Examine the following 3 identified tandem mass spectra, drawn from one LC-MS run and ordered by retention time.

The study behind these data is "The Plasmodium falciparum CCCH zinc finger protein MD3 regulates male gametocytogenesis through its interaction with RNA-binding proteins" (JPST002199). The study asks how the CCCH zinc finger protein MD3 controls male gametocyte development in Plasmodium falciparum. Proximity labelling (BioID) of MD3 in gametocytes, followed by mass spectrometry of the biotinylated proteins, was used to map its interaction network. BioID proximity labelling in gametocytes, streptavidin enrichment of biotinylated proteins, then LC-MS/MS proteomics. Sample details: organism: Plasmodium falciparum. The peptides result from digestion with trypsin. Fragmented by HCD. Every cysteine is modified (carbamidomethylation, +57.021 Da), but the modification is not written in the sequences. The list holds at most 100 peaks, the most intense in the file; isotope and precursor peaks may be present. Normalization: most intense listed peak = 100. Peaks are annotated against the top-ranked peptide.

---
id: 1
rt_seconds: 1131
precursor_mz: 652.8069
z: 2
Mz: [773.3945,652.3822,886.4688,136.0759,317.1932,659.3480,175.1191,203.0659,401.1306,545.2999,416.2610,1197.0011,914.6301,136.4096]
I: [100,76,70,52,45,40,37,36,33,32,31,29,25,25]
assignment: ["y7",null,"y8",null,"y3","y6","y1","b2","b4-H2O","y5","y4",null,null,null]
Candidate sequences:
#1 SDSELNNEVAAR	confident, 99%
Molecular formula: C51H85N17O23 | Intensity explained: 67% | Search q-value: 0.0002

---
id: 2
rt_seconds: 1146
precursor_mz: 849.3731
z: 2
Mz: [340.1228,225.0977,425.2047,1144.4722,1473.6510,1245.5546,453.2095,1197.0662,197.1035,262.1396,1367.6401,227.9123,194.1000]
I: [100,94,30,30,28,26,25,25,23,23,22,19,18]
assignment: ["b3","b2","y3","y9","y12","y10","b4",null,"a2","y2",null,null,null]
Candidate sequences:
#1 SHDITYNNNDVYDK	fairly confident, 90%
Molecular formula: C72H104N20O28 | Intensity explained: 82% | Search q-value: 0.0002

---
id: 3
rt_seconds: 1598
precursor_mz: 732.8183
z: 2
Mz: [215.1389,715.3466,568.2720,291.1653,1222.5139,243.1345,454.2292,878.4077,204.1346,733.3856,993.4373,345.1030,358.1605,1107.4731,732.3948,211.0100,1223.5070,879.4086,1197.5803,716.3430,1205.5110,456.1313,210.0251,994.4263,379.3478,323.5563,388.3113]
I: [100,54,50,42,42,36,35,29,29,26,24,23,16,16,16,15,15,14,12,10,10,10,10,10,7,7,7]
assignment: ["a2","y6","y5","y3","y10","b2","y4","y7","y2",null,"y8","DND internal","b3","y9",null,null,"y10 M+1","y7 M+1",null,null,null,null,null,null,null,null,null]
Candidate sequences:
#1 LEDNDYFNYSGK	confident, 99%
Molecular formula: C65H89N15O24 | Intensity explained: 79% | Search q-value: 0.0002